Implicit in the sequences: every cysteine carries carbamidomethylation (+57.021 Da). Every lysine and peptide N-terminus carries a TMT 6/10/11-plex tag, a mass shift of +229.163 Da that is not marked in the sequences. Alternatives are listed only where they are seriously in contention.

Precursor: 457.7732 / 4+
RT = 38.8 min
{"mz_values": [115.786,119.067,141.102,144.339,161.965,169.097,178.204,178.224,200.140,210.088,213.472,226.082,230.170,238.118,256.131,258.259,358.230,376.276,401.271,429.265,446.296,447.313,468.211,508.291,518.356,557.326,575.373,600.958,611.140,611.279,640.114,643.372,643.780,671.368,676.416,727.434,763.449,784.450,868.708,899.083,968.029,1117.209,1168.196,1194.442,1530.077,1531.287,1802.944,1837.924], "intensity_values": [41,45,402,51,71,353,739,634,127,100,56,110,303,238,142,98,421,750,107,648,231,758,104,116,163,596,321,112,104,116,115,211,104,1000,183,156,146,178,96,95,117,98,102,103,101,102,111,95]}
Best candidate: GAAQNIIPASTGAAK [very high, 99%]
Chemical formula: C74[13C]8H140N20[15N]2O24
Precursor mass error: +0.9 ppm
Intensity explained: 62%
Cleavages seen: 11 of 14
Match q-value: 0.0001
Observed mass: 1827.064 Da
Ions assigned: {"internal PA-CO": 141.102, "internal PA": 169.097, "whole tag": 230.170, "internal PAS-H2O": 238.118, "internal PAS": 256.131, "b2": 358.230, "y1": 376.276, "a3": 401.271, "b3": 429.265, "y2": 447.313, "y3": 518.356, "b4": 557.326, "y4": 575.373, "a5": 643.372, "b5": 671.368, "y5": 676.416, "y6": 763.449, "b6": 784.450}

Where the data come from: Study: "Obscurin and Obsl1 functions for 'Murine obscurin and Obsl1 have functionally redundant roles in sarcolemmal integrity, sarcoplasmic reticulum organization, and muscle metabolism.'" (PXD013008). Biological source: Mus musculus. The sample: run type: fraction series; material: tibialis anterior muscle. The protein sample was treated with trypsin for digestion. The measurements used LTQ Orbitrap Elite as the mass spectrometer and HCD for fragmentation.